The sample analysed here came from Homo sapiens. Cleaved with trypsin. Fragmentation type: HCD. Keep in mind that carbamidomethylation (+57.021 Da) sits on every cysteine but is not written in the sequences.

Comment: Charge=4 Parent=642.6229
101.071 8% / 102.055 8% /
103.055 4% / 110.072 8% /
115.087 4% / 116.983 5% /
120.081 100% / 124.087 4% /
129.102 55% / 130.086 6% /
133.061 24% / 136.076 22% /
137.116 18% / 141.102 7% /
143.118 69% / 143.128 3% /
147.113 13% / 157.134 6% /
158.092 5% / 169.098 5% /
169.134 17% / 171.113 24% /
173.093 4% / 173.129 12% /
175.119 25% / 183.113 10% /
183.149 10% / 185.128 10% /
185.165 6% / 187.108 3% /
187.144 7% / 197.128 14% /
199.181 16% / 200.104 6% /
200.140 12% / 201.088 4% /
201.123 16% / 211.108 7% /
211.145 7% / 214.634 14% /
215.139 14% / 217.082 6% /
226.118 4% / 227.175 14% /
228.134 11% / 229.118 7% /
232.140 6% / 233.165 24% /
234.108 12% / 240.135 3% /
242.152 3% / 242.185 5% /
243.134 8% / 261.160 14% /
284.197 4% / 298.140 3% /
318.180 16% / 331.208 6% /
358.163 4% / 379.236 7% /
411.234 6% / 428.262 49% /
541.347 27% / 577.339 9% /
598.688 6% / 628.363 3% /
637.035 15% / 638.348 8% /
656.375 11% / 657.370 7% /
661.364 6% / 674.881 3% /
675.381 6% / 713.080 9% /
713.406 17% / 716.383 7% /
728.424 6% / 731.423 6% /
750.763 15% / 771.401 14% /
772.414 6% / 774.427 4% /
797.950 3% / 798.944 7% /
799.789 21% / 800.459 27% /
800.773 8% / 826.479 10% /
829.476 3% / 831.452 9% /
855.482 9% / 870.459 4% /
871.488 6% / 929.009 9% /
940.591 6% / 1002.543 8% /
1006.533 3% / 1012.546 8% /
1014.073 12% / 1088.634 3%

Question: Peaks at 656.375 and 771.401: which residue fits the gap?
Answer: The spacing comes out at 115.026. That corresponds to asparagine (N) with deamidation, residue mass 115.027.

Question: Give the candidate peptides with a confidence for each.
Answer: GLFIIDDKGILRQITLN(+0.98)DLPVGR
Match confidence: 98%
Other contenders: -

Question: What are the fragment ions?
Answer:
* 175.119 = y1 +R
* 232.140 = y2 +G
* 331.208 = y3 +V
* 428.262 = y4 +P
* 214.634 = y4++
* 541.347 = y5 +L
* 656.375 = y6 +D
* 771.401 = y7 +N(+0.98)
* 598.688 = y16+++
* 637.035 = y17+++ +D
* 1012.546 = y18++ +D
* 675.381 = y18+++
* 713.080 = y19+++ +I
* 750.763 = y20+++ +I
* 799.789 = y21+++ +F
* 628.363 = y22++++ +L
* 171.113 = b2 +GL
* 318.180 = b3 +F
* 1014.073 = b18++
* 158.092 = y1-NH3
* 411.234 = y4-NH3
* 143.118 = a2
* 284.197 = int(GIL)
* 101.071 = immonium Q
* 120.081 = immonium F